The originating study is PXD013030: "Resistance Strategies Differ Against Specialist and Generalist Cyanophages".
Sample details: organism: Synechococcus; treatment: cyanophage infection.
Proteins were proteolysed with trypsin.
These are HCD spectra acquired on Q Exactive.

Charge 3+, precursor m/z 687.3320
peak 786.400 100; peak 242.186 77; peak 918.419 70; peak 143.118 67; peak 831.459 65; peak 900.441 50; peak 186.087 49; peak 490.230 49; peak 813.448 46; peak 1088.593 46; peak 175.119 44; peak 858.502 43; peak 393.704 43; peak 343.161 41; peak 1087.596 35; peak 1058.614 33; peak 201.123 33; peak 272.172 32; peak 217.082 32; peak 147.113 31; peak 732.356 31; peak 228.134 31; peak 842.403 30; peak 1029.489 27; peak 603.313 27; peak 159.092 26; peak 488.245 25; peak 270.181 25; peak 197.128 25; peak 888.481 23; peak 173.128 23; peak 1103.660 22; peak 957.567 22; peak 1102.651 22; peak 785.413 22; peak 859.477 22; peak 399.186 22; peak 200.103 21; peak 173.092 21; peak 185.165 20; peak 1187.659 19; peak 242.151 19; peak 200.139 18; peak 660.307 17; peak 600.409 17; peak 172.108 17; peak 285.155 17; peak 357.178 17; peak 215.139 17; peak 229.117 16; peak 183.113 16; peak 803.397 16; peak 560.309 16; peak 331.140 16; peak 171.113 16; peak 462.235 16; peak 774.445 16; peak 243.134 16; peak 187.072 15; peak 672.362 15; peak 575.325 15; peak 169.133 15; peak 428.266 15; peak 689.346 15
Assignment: [Carbamidomethyl]-LGDFIEADIENPEQDVAK
How sure: 85%
Could also be: something else (confidence 15%)
Modifications: carbamidomethylation on the N-terminus | Formula: C89H138N22O34 | Monoisotopic mass: 2058.9746 Da | Error: -0.2 ppm | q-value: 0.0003 | Order not shown by the fragments: Q14-A17
Explained peaks:
peak 786.400 100 [y7]; peak 242.186 77 [none]; peak 918.419 70 [b8]; peak 143.118 67 [a1]; peak 831.459 65 [none]; peak 900.441 50 [y8]; peak 186.087 49 [none]; peak 490.230 49 [b4]; peak 813.448 46 [none]; peak 1088.593 46 [none]; peak 175.119 44 [none]; peak 858.502 43 [none]; peak 393.704 43 [y7(2+)]; peak 343.161 41 [b3]; peak 1087.596 35 [none]; peak 1058.614 33 [none]; peak 201.123 33 [y2-NH3]; peak 272.172 32 [none]; peak 217.082 32 [none]; peak 147.113 31 [y1]; peak 732.356 31 [b6]; peak 228.134 31 [b2]; peak 842.403 30 [none]; peak 1029.489 27 [y9]; peak 603.313 27 [b5]; peak 159.092 26 [none]; peak 488.245 25 [none]; peak 270.181 25 [none]; peak 197.128 25 [none]; peak 888.481 23 [none]; peak 173.128 23 [none]; peak 1103.660 22 [none]; peak 957.567 22 [none]; peak 1102.651 22 [none]; peak 785.413 22 [none]; peak 859.477 22 [none]; peak 399.186 22 [none]; peak 200.103 21 [none]; peak 173.092 21 [none]; peak 185.165 20 [none]; peak 1187.659 19 [none]; peak 242.151 19 [none]; peak 200.139 18 [a2]; peak 660.307 17 [none]; peak 600.409 17 [none]; peak 172.108 17 [none]; peak 285.155 17 [none]; peak 357.178 17 [internal-IEN]; peak 215.139 17 [none]; peak 229.117 16 [none]; peak 183.113 16 [none]; peak 803.397 16 [b7]; peak 560.309 16 [y5]; peak 331.140 16 [none]; peak 171.113 16 [b1]; peak 462.235 16 [a4]; peak 774.445 16 [none]; peak 243.134 16 [none]; peak 187.072 15 [none]; peak 672.362 15 [none]; peak 575.325 15 [none]; peak 169.133 15 [none]; peak 428.266 15 [none]; peak 689.346 15 [y6]